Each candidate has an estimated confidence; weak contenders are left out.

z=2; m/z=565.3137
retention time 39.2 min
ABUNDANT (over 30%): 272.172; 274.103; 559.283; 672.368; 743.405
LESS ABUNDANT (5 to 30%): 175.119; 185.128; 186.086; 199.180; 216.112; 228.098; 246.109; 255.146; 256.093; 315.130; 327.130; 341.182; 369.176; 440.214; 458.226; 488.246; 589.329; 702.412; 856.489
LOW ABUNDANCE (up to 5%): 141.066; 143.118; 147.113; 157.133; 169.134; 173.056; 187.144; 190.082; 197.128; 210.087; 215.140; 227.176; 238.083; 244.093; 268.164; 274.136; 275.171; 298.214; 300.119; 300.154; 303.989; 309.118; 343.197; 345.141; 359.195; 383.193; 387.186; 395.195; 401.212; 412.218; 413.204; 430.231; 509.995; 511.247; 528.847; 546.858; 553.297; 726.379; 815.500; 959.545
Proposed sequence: ANELLSGAVQK
Est. probability: 0.90
Molecular formula: C48H84N14O17 | Intensity explained: 6% | Bond coverage: 6 of 10 | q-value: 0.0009 | Taxon: Danio rerio | Order not fixed by the main ion series: A1-N2, S6-V9
Ions assigned:
y1	147.113
b2	186.086
y2	275.171
b3	315.130
y7-NH3++	343.197
y6	589.329
y7	702.412
y8	815.500
Apparently also in the isolation window: DGTIAIASEPR/2 at m/z 565.30, with b2 173.056, y1 175.119, y2 272.172, b3 274.103, b4 387.186, y3 401.212, b5 458.226, y4 488.246, y5 559.283, y6 672.368, y7 743.405, y8 856.489

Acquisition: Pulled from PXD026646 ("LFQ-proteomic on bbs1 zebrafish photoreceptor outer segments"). The biological source of the sample is Danio rerio. Sample details: material: photoreceptor outer segments (retina); genotype: bbs1 knockout; time: adult, 5 months; extract: sucrose gradient enriched outer segments. Cleaved with trypsin. The instrument in this experiment was Q Exactive HF; ions were fragmented by HCD.